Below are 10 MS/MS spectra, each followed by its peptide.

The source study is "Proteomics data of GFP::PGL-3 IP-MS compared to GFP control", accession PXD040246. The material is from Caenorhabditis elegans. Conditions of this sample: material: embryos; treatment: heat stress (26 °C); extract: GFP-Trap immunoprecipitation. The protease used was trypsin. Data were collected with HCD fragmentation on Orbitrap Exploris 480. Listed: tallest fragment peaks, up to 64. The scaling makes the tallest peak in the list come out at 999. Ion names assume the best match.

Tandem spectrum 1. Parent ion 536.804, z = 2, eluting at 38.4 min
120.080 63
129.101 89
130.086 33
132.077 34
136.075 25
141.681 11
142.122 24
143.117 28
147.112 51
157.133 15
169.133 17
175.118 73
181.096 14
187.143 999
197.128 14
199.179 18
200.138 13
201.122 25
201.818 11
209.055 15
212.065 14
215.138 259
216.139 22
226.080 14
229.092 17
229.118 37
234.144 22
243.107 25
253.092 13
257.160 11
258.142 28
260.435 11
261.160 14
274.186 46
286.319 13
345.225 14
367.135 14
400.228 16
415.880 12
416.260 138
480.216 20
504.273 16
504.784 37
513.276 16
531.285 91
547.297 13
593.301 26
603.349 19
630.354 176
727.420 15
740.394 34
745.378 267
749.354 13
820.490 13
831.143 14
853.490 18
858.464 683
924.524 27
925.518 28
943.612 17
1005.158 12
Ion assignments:
mz,ion
175.118,y1
274.186,y2
345.225,y3
416.260,y4
531.285,y5
630.354,y6
745.378,y7
858.464,y8
215.138,b2
257.160,y2-NH3
513.276,y5-H2O
197.128,b2-H2O
187.143,a2
201.122,internal-LD-CO
229.118,internal-LD
216.139,b2 13C
Ranking: {"TILDVDAAVR": "confident"}

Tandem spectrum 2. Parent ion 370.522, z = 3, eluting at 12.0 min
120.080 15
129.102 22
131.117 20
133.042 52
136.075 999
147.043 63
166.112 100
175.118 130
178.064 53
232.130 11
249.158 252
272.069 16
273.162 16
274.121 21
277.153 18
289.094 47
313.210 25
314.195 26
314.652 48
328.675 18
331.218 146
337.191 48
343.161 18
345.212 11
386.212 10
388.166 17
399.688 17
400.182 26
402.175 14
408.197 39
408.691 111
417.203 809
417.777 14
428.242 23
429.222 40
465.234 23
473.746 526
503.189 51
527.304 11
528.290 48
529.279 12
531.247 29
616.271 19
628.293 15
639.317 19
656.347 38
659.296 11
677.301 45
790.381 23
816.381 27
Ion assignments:
mz,ion
175.118,y1
331.218,y2
166.112,y2++
273.162,y4++
337.191,y5++
417.203,y6++
473.746,y7++
277.153,b2
313.210,y2-H2O
314.195,y2-NH3
429.222,y3-NH3
527.304,y4-H2O
528.290,y4-NH3
656.347,y5-NH3
328.675,y5-NH3++
816.381,y6-NH3
408.197,y6-H2O++
408.691,y6-NH3++
465.234,y7-NH3++
249.158,a2
274.121,internal-IC[Carbamidomethyl]
289.094,internal-C[Carbamidomethyl]Q
343.161,internal-QVD
388.166,internal-C[Carbamidomethyl]QV
402.175,internal-IC[Carbamidomethyl]Q
503.189,internal-C[Carbamidomethyl]QVD
133.042,immonium C(cam)
136.075,immonium Y
Ranking: {"YIC[Carbamidomethyl]QVDRR": "confident"}

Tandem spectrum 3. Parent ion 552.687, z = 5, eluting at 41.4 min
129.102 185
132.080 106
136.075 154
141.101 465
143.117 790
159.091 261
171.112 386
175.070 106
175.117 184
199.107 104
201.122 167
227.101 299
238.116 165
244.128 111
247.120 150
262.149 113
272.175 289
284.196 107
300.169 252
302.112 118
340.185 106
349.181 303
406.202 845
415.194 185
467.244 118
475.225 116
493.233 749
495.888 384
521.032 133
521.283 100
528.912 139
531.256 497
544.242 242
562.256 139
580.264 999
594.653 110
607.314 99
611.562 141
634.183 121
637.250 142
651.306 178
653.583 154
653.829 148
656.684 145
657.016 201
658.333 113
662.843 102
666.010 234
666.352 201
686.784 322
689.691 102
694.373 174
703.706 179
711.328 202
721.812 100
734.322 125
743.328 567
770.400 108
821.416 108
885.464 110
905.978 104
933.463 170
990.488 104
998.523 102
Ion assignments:
mz,ion
175.117,y1
262.149,y2
349.181,y3
406.202,y4
493.233,y5
247.120,y5++
580.264,y6
651.306,y7
990.488,y10
300.169,b2
415.194,b3
467.244,b11+++
821.416,b13++
885.464,b14++
998.523,b16++
666.010,b16+++
703.706,b17+++
475.225,y5-H2O
238.116,y5-H2O++
562.256,y6-H2O
272.175,a2
175.070,internal-SS
199.107,internal-PE-CO
227.101,internal-PE
244.128,internal-DK
302.112,internal-WD
340.185,internal-PEI
159.091,immonium W
Ranking: {"IWDLEDKKEIEELKPEIASSGSSR": "confident"}

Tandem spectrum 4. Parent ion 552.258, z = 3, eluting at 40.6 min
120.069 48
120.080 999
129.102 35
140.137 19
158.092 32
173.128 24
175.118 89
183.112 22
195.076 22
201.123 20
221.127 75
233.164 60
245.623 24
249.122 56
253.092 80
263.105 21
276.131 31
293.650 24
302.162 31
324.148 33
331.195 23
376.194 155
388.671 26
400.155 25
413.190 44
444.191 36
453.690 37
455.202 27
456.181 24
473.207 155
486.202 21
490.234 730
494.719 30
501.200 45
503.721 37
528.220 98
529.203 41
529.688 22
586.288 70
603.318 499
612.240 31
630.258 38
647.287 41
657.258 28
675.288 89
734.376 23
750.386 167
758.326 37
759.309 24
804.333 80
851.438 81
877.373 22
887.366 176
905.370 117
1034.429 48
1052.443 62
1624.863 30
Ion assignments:
mz,ion
175.118,y1
376.194,y3
490.234,y4
245.623,y4++
603.318,y5
302.162,y5++
750.386,y6
851.438,y7
276.131,b2
413.190,b3
528.220,b4
675.288,b5
804.333,b6
905.370,b7
1052.443,b8
158.092,y1-NH3
473.207,y4-NH3
586.288,y5-NH3
293.650,y5-NH3++
887.366,b7-H2O
444.191,b7-H2O++
1034.429,b8-H2O
647.287,a5
221.127,internal-TF-CO
249.122,internal-TF
253.092,internal-HD
529.203,internal-HDFE
120.080,immonium F
Ranking: {"FQHDFETFLNSNR": "confident"}

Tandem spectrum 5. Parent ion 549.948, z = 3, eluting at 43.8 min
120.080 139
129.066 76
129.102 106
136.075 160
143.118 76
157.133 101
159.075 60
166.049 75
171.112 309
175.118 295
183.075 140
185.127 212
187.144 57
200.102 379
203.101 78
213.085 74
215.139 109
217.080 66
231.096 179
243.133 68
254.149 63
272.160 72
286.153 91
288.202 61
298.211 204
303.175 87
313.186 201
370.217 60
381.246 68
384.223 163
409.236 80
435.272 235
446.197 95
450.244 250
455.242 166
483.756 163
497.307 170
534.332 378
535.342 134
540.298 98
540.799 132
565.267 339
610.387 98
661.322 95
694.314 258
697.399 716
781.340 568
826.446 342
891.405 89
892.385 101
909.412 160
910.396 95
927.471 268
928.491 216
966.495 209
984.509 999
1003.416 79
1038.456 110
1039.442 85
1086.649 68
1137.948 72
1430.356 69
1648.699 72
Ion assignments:
mz,ion
175.118,y1
303.175,y2
450.244,y3
565.267,y4
694.314,y5
781.340,y6
909.412,y7
1038.456,y8
200.102,b2
313.186,b3
384.223,b4
497.307,b5
610.387,b6
286.153,y2-NH3
891.405,y7-H2O
892.385,y7-NH3
446.197,y7-H2O++
183.075,b2-NH3
298.211,internal-IAL
120.080,immonium F
Ranking: {"AQIALLEQSEDFQR": "confident"}

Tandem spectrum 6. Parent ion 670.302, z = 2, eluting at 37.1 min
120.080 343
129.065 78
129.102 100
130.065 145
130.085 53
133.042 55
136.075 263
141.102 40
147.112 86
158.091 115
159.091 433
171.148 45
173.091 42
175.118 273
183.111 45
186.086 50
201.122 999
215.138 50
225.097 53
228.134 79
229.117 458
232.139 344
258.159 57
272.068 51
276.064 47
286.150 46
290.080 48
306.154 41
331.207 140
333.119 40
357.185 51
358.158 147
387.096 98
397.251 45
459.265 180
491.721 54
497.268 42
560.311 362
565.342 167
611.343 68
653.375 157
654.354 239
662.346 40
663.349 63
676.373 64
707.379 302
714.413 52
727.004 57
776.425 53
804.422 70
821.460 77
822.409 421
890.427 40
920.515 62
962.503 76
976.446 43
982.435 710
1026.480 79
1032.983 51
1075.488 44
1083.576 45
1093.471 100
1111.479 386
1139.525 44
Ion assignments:
mz,ion
175.118,y1
232.139,y2
331.207,y3
459.265,y4
560.311,y5
707.379,y6
822.409,y7
982.435,y8
491.721,y8++
1111.479,y9
229.117,b2
358.158,b3
158.091,y1-NH3
1093.471,y9-H2O
201.122,a2
228.134,internal-QV
272.068,internal-EC[Carbamidomethyl]-H2O
276.064,internal-C[Carbamidomethyl]D
290.080,internal-EC[Carbamidomethyl]
120.080,immonium F
133.042,immonium C(cam)
Ranking: {"DLEC[Carbamidomethyl]DFTQVGR": "confident"}

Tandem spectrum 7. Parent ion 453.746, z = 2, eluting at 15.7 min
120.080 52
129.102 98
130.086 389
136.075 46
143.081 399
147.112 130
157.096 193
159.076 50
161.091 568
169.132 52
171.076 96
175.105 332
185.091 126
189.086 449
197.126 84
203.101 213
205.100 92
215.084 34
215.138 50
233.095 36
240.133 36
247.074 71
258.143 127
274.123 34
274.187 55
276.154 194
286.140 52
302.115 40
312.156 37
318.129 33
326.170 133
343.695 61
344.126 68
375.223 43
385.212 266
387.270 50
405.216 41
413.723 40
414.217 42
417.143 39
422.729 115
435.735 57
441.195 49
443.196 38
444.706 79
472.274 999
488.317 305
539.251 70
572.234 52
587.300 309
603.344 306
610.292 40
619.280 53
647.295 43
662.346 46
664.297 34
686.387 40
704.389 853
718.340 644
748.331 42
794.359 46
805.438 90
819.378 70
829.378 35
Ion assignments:
mz,ion
274.187,y2
387.270,y3
488.317,y4
603.344,y5
704.389,y6
805.438,y7
203.101,b2
343.695,y6-H2O++
185.091,b2-H2O
286.140,b3-H2O
175.105,a2
276.154,a3
318.129,internal-TTD
Ranking: {"TTTDTIVR": "confident"}

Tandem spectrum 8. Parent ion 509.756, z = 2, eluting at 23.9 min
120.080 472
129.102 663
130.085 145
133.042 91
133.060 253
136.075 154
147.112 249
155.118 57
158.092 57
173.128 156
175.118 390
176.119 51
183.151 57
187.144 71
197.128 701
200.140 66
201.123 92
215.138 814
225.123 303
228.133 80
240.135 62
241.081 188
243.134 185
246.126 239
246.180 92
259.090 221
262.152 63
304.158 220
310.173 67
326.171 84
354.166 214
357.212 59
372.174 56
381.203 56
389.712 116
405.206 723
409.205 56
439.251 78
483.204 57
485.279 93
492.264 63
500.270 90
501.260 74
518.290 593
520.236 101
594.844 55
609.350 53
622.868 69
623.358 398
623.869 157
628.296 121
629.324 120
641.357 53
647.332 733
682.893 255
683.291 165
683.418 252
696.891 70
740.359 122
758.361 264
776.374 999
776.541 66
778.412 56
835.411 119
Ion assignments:
mz,ion
175.118,y1
304.158,y2
405.206,y3
518.290,y4
647.332,y5
776.374,y6
243.134,b2
372.174,b3
158.092,y1-NH3
501.260,y4-NH3
629.324,y5-H2O
758.361,y6-H2O
225.123,b2-H2O
354.166,b3-H2O
483.204,b4-H2O
215.138,a2
241.081,internal-EE-H2O
259.090,internal-EE
176.119,y1 13C
Ranking: {"ELEELTER": "confident"}

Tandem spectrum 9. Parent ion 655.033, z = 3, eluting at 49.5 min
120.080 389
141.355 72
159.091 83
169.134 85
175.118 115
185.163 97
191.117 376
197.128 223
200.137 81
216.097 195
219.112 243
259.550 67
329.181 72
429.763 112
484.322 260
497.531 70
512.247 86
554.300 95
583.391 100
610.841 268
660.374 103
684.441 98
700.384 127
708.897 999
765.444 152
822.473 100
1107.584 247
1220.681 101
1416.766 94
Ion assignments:
mz,ion
175.118,y1
484.322,y4
583.391,y5
684.441,y6
1107.584,y10
554.300,y10++
1220.681,y11
610.841,y11++
660.374,y12++
708.897,y13++
765.444,y14++
822.473,y15++
219.112,b2
700.384,y13-NH3++
191.117,a2
169.134,internal-PV-CO
197.128,internal-PV
216.097,internal-TN
329.181,internal-TNL
120.080,immonium F
Ranking: {"AFTNLPVIGDNHTVPIVR": "confident"}

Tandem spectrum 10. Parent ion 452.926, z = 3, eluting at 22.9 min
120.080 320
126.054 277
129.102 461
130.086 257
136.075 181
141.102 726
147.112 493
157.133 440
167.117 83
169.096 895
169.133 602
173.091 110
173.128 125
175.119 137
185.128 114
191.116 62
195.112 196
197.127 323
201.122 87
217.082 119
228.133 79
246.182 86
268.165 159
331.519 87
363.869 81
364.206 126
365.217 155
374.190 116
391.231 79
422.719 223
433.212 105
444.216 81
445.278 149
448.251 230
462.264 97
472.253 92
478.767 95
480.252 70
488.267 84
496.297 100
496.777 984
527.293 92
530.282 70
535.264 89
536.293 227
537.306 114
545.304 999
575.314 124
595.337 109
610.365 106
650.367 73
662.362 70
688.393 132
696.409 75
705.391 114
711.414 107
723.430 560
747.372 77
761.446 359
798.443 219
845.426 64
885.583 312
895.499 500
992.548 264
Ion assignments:
mz,ion
147.112,y1
246.182,y2
610.365,y5
711.414,y6
798.443,y7
895.499,y8
448.251,y8++
992.548,y9
496.777,y9++
545.304,y10++
363.869,y10+++
169.096,b2
268.165,b3
365.217,b4
462.264,b5
129.102,y1-H2O
130.086,y1-NH3
480.252,y4-NH3
488.267,y9-NH3++
536.293,y10-H2O++
141.102,a2
167.117,internal-PP-CO
169.133,internal-PV-CO
195.112,internal-PP
197.127,internal-PV
228.133,internal-LN
391.231,internal-PVPP
575.314,internal-PVPPPS
Ranking: {"APVPPPSTLNHVK": "confident"}